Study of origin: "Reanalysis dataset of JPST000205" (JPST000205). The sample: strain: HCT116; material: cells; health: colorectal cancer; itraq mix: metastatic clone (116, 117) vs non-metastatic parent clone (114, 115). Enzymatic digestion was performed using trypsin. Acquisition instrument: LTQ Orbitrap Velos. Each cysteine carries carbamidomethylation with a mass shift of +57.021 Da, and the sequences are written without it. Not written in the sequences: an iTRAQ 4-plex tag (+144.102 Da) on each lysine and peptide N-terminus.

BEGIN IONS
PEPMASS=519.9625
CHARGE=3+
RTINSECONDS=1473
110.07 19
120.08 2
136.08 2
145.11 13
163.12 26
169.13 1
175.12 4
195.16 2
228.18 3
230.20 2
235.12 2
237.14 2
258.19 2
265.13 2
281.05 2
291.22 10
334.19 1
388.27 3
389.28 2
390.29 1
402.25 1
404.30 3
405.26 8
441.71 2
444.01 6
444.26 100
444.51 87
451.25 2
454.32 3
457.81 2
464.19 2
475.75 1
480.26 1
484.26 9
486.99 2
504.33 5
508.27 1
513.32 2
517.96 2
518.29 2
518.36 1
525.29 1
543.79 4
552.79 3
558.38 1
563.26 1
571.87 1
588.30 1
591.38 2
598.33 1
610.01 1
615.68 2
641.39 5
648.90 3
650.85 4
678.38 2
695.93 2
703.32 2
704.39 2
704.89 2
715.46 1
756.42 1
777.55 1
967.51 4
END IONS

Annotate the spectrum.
[(291.22, "y1 +K"), (405.26, "y2 +N"), (504.33, "y3 +V"), (641.39, "y4 +H"), (756.42, "y5 +D"), (967.51, "y7 +PN"), (484.26, "y7(2+)"), (552.79, "y8(2+) +H"), (650.85, "y10(2+) +PV"), (258.19, "b1 +I"), (454.32, "b3 +PV"), (591.38, "b4 +H"), (475.75, "y7-NH3(2+)"), (543.79, "y8-H2O(2+)"), (230.20, "a1"), (334.19, "internal-PVH"), (464.19, "internal-HPND"), (563.26, "internal-PNDHV"), (110.07, "Imm-H")]

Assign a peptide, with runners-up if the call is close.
{"IPVHPNDHVNK": 0.99}

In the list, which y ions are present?
y1, y2, y3, y4, y5, y7, y8 and y10.

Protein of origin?
Fumarate hydratase, mitochondrial (FH, P07954), residues 173 to 183.